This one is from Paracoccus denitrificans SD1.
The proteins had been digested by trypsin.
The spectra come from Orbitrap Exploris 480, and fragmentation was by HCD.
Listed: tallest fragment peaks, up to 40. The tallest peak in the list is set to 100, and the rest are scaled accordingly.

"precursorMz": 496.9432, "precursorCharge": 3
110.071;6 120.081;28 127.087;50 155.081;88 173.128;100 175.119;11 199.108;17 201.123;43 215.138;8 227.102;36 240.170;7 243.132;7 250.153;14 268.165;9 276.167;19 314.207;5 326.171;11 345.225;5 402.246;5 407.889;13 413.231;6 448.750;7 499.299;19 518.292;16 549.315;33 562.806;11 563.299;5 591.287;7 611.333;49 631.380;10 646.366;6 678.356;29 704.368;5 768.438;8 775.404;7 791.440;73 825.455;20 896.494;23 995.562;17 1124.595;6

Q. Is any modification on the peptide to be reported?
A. The answer is no.

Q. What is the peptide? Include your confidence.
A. GPLPEVAGHILETR
Posterior probability: 99%

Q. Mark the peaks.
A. immonium H = 110.071, a2 = 127.087, b2 = 155.081, y1 = 175.119, internal-PE-28 = 199.108, internal-LE-28 = 215.138, internal-PE = 227.102, a3 = 240.170, internal-LE = 243.132, b3-18 = 250.153, b3 = 268.165, y2 = 276.167, internal-PEV = 326.171, y11^3+ = 407.889, y7^2+ = 413.231, y8^2+ = 448.750, y4 = 518.292, y10^2+ = 562.806, internal-PEVAGH = 591.287, y11^2+ = 611.333, y5 = 631.380, y6 = 768.438, y7 = 825.455, y8 = 896.494, y9 = 995.562, y10 = 1124.595
Likely co-fragmented peptide: TVLEGFGLR (2+), giving b2 = 201.123, b3 = 314.207, y3 = 345.225, y5 = 549.315, y6 = 678.356, y7 = 791.440